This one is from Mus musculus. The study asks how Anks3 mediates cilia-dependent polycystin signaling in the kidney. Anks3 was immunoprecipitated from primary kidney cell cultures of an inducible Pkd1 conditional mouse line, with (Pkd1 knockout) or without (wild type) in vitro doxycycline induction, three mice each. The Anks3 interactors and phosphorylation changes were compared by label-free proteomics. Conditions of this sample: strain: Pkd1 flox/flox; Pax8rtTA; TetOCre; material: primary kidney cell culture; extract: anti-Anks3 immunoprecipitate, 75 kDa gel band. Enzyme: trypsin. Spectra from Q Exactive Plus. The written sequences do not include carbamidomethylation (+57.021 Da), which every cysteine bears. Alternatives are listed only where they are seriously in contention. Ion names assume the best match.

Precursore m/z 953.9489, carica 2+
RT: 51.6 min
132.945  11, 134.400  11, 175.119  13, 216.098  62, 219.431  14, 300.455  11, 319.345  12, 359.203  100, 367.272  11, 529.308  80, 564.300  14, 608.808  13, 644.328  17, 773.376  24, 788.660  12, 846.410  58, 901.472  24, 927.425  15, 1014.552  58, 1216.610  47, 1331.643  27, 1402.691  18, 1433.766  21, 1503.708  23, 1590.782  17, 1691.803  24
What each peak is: 175.119 = y1, 359.203 = y3, 529.308 = y5, 644.328 = y6, 773.376 = y7, 901.472 = y8, 1014.552 = y9, 1216.610 = y11, 608.808 = y11 2+, 1331.643 = y12, 1402.691 = y13, 1503.708 = y14, 1590.782 = y15, 1691.803 = y16, 846.410 = y16 2+, 216.098 = b2
Plausible peptides:
1) SQTSTADSDLKEDGIPSR - 99%
PTMs: none
Elemental formula: C76H127N23O34
Calculated mass: 1905.8916 Da
Error: -4.4 ppm
Share of listed intensity explained: 82%
Backbone bonds with an ion: 13 of 17
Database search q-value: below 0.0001
Protein's organism: Mus musculus
Precursor neutral mass: 1905.883 Da